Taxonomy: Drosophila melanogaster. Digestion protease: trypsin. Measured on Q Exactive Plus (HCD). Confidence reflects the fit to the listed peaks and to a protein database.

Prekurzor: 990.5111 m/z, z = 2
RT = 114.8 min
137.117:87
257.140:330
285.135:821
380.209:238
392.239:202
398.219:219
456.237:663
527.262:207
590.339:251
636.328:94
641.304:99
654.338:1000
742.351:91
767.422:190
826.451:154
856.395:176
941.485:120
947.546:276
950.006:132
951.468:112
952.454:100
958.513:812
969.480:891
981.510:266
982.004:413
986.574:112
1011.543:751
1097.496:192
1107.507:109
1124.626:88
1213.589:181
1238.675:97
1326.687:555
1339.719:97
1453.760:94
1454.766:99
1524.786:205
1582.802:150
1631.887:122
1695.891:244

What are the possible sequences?
HFIENTNLPFLPTPM[+15.9949]GK[+8.0142], 99%

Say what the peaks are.
* 137.117 = y1-H2O
* 257.140 = a2
* 285.135 = b2
* 380.209 = b3-H2O
* 392.239 = y4-CH4SO
* 398.219 = b3
* 456.237 = y4
* 527.262 = b4
* 590.339 = y6-CH4SO
* 636.328 = y6-H2O
* 641.304 = b5
* 654.338 = y6
* 742.351 = b6
* 767.422 = y7
* 856.395 = b7
* 941.485 = a8
* 947.546 = y9-CH4SO
* 951.468 = b8-H2O
* 952.454 = b8-NH3
* 958.513 = precursor-CH4SO 2+
* 969.480 = b8
* 981.510 = precursor-H2O 2+
* 982.004 = precursor-NH3 2+
* 1011.543 = y9
* 1124.626 = y10
* 1238.675 = y11
* 1326.687 = b11
* 1339.719 = y12
* 1453.760 = y13
* 1454.766 = y13 13C
* 1524.786 = b13
* 1582.802 = y14
* 1631.887 = y15-CH4SO
* 1695.891 = y15

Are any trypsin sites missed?
No missed sites.

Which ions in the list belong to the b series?
b2, b3, b4, b5, b6, b7, b8, b11 and b13.

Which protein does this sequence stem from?
2-hydroxyacyl-CoA lyase (Hacl, Q7K3B7), residues 225 to 241.

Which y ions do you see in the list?
y4, y6, y7, y9, y10, y11, y12, y13, y14 and y15.